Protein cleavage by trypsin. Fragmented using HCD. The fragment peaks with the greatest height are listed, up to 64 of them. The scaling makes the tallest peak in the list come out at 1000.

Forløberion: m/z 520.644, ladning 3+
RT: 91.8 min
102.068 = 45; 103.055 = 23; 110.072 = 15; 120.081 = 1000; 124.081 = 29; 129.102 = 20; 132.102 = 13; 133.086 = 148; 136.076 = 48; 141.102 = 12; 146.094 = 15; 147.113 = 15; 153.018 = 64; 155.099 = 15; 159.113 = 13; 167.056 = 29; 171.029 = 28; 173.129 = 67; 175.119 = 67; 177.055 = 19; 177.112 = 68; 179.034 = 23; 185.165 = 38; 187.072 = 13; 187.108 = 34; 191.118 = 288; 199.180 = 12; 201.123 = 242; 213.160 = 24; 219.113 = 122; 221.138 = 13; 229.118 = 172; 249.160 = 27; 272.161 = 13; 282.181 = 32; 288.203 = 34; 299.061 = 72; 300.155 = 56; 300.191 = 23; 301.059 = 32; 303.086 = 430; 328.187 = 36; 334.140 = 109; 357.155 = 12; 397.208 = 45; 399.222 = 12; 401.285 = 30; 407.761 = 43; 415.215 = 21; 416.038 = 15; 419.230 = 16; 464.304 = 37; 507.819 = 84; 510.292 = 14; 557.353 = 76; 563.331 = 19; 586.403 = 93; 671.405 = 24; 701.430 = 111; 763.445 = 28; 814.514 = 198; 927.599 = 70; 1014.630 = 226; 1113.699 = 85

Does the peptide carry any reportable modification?
Yes. Present: carbamidomethylation on K10.

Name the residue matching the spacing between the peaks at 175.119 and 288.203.
The residue mass of leucine or isoleucine (L/I) is 113.084, which matches the gap of 113.084.

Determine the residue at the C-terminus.
Residue: arginine (R).

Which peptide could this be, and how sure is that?
FADIVSILDK(cam)LIR - 0.90

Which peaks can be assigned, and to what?
y1 at 175.119, y2 at 288.203, y3 at 401.285, y4 at 586.403, y5 at 701.430, y6 at 814.514, y6++ at 407.761, y7 at 927.599, y7++ at 464.304, y8 at 1014.630, y8++ at 507.819, y9 at 1113.699, y9++ at 557.353, y11++ at 671.405, b2 at 219.113, b3 at 334.140, a2 at 191.118, internal-VS-CO at 159.113, internal-SI-CO at 173.129, internal-IV-CO at 185.165, internal-AD at 187.072, internal-VS at 187.108, internal-SI at 201.123, internal-IV at 213.160, internal-DI at 229.118, internal-IVS-H2O at 282.181, internal-ADI at 300.155, internal-IVS at 300.191, internal-DIV at 328.187, internal-ADIV at 399.222, internal-DIVS at 415.215, immonium F at 120.081

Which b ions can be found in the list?
b2 and b3.

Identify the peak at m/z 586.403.
The ion y4 accounts for m/z 586.403: the last 4 residues (KLIR), charge 1+.